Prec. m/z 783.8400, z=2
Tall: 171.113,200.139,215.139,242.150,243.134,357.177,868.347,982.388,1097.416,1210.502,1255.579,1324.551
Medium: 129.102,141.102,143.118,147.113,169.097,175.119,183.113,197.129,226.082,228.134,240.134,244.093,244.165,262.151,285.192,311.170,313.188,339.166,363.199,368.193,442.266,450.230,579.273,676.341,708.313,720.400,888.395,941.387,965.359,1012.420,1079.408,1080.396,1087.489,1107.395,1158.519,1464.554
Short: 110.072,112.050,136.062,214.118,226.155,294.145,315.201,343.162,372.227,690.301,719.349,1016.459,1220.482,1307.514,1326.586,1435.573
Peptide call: LENIDNC[Carbamidomethyl]EESTSR
Certainty: 99%
Mods: carbamidomethylation on C7
Molecular formula: C60H99N19O28S
Monoisotopic mass: 1565.6628 Da
Precursor error: +1.7 ppm
Bonds covered: 11 of 12
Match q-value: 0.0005
Order taken from the database: L1-E2
Peak annotations: 175.119 [y(1)] | 262.151 [y(2)] | 363.199 [y(3)] | 450.230 [y(4)] | 579.273 [y(5)] | 708.313 [y(6)] | 868.347 [y(7)] | 982.388 [y(8)] | 1097.416 [y(9)] | 1210.502 [y(10)] | 1324.551 [y(11)] | 243.134 [b(2)] | 357.177 [b(3)] | 690.301 [y(6)-H2O] | 965.359 [y(8)-NH3] | 1079.408 [y(9)-H2O] | 1080.396 [y(9)-NH3] | 1307.514 [y(11)-NH3] | 1435.573 [y(12)-H2O] | 339.166 [b(3)-H2O] | 215.139 [a(2)] | 200.139 [int NI-CO] | 226.082 [int EN-H2O] | 228.134 [int NI] | 244.093 [int EN] | 343.162 [int NID]

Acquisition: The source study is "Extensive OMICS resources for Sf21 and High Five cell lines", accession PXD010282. Species listed for the study: Spodoptera frugiperda and Trichoplusia ni. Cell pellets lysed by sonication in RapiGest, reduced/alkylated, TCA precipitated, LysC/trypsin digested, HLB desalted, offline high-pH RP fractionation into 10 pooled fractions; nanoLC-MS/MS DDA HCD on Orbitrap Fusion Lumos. Enzyme: trypsin. The peak lists were processed by MaxQuant, which moves fragments of known charge to their 1+ m/z.